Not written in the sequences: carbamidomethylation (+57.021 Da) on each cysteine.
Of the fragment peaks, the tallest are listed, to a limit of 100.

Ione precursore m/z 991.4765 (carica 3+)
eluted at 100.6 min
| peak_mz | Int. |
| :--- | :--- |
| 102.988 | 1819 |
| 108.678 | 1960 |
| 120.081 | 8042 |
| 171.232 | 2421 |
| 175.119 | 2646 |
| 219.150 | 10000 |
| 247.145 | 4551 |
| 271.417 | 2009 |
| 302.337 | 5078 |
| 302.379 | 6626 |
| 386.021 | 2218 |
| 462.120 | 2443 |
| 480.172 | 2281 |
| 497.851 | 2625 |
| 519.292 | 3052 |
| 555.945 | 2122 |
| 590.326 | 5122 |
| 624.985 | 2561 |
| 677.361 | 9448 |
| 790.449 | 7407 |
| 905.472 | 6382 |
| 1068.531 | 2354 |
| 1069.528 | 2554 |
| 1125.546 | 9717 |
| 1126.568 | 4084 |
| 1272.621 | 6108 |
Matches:
1) FVGDLTM[+15.9949]AHEGIVGGAEFGYDISAGSISR (fairly high, 90%)
Chemical formula: C130H198N34O44S; Monoisotopic mass: 2971.4022 Da; Matched intensity: 67%; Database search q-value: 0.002; From protein: Non-selective voltage-gated ion channel 1 (POR1, P04840); Taxon: Saccharomyces cerevisiae; Residues whose order the peaks leave open: F1-V2, G3-E17, G25-S28
Assigned peaks: {"219.150": "a(2)", "1125.546": "y(11)", "677.361": "y(7)", "120.081": "imm(F)", "790.449": "y(8)", "905.472": "y(9)", "1272.621": "y(12)", "590.326": "y(6)", "247.145": "b(2)", "519.292": "y(5)", "175.119": "y(1)", "1069.528": "y(10) 13C", "1068.531": "y(10)"}

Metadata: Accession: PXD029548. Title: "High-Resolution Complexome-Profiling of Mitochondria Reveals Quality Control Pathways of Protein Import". The sample was sourced from Saccharomyces cerevisiae. Sample conditions: material: isolated mitochondria; extract: digitonin-solubilised protein complexes, blue native gel slice; fraction: gel slice 113. Digestion of the proteins employed trypsin. Acquisition instrument: Orbitrap Exploris 480.